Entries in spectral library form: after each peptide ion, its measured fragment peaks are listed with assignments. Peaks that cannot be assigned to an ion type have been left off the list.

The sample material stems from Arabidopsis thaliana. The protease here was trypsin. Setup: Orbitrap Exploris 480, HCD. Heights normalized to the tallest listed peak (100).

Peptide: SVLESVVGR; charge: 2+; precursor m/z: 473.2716
* 129.1025,100 <int(VG-CO)>
* 157.0977,18 <int(VG)>
* 159.1131,86 <a2+>
* 175.1198,6 <y1+>
* 187.1081,49 <b2+>
* 215.1399,19 <int(LE-CO)>
* 232.1408,6 <y2+>
* 243.1349,12 <int(LE)>
* 300.1932,6 <b3+>
* 331.2099,7 <y3+>
* 430.2793,9 <y4+>
* 517.3093,60 <y5+>
* 628.3409,8 <y6-H2O+>
* 646.3531,56 <y6+>
* 759.4373,75 <y7+>
P(correct): 0.99

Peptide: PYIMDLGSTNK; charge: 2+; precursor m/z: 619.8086
* 129.1026,30 <y1-H2O+>
* 130.0865,5 <y1-NH3+>
* 136.0760,16 <imm. Y>
* 147.1131,10 <y1+>
* 233.1292,100 <a2+>
* 244.1308,4 <y2-NH3+>
* 249.1600,6 <int(YI-CO)>
* 261.1242,89 <b2+>
* 261.1540,11 <y2+>
* 277.1555,2 <int(YI)>
* 286.1412,2 <int(DLG)>
* 360.1598,5 <int(IMD)>
* 362.2046,9 <y3+>
* 374.2086,19 <b3+>
* 449.2362,8 <y4+>
* 506.2578,19 <y5+>
* 523.2245,3 <int(YIMD)>
* 716.3593,2 <y7-H2O+>
* 717.3488,2 <y7-NH3+>
* 734.3695,23 <y7+>
* 847.4031,3 <y8-H2O+>
* 865.4111,53 <y8+>
* 961.4756,3 <y9-NH3+>
* 978.4951,61 <y9+>
* 1141.5592,30 <y10+>
P(correct): 0.99

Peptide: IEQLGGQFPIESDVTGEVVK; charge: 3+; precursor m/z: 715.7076
* 120.0811,100 <imm. F>
* 129.1026,14 <y1-H2O+>
* 147.1132,21 <y1+>
* 183.1499,58 <int(PI-CO)>
* 211.1446,28 <int(PI)>
* 215.1397,23 <a2+>
* 228.1348,13 <int(LGG)>
* 243.1099,19 <int(GGQ)>
* 243.1346,30 <b2+>
* 246.1822,20 <y2+>
* 288.1193,11 <int(TGE)>
* 340.1877,26 <int(PIE)>
* 345.2501,12 <y3+>
* 356.1943,15 <int(QLGG)>
* 371.1937,51 <b3+>
* 387.1891,12 <int(VTGE)>
* 484.2781,10 <b4+>
* 531.3154,31 <y5+>
* 542.2507,12 <int(PIESD)>
* 632.3638,53 <y6+>
* 636.8380,23 <y12++>
* 726.3799,37 <b7+>
* 731.4324,33 <y7+>
* 846.4598,27 <y8+>
* 855.4395,11 <b8-H2O+>
* 873.4498,53 <b8+>
* 933.4916,63 <y9+>
* 1044.5272,11 <y10-H2O+>
* 1062.5348,82 <y10+>
* 1175.6165,22 <y11+>
* 1272.6710,47 <y12+>
P(correct): 0.99

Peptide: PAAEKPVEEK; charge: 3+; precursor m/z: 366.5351
* 129.1027,100 <y1-H2O+>
* 130.0866,20 <y1-NH3+>
* 141.1027,33 <a2+>
* 143.0820,17 <int(AA)>
* 147.1133,27 <y1+>
* 169.0977,25 <b2+>
* 169.1343,17 <int(PV-CO)>
* 197.1293,11 <int(PV)>
* 240.1353,51 <b3+>
* 258.1458,26 <y2-H2O+>
* 276.1564,22 <y2+>
* 301.1640,28 <y5++>
* 326.1718,9 <int(PVE)>
* 341.1824,6 <a4+>
* 369.1787,12 <b4+>
* 387.1890,12 <y3-H2O+>
* 405.2002,11 <y3+>
* 420.7287,5 <y7-H2O++>
* 455.2150,9 <int(PVEE)>
* 465.2520,13 <y8++>
* 500.7713,20 <y9++>
* 504.2674,18 <y4+>
* 583.3107,7 <y5-H2O+>
* 601.3210,53 <y5+>
* 729.4162,14 <y6+>
* 858.4651,7 <y7+>
P(correct): 0.90

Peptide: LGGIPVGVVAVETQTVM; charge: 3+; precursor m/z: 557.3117
* 143.1184,20 <a2+>
* 150.0586,100 <y1+>
* 171.1134,21 <b2+>
* 228.1351,44 <b3+>
* 249.1279,13 <y2+>
* 254.1511,17 <int(PVG)>
* 313.2239,54 <a4+>
* 341.2192,20 <b4+>
* 353.2196,29 <int(PVGV)>
* 452.2887,21 <int(PVGVV)>
* 523.3257,23 <int(PVGVVA)>
* 566.3668,12 <a7+>
* 594.3597,35 <b7+>
* 665.4355,16 <a8+>
* 693.4312,44 <b8+>
* 792.4984,15 <b9+>
P(correct): 0.99

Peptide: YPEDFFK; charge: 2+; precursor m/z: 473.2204
* 120.0811,21 <imm. F>
* 129.1028,7 <y1-H2O+>
* 130.0867,6 <y1-NH3+>
* 136.0761,100 <imm. Y>
* 147.1133,12 <y1+>
* 294.1827,9 <y2+>
* 342.1314,13 <int(PED)>
* 391.6898,34 <y6++>
* 441.2488,7 <y3+>
* 489.1997,12 <int(PEDF)>
* 556.2772,7 <y4+>
* 636.2662,7 <int(PEDFF)>
* 667.3111,6 <y5-H2O+>
* 685.3220,17 <y5+>
* 782.3751,34 <y6+>
P(correct): 0.99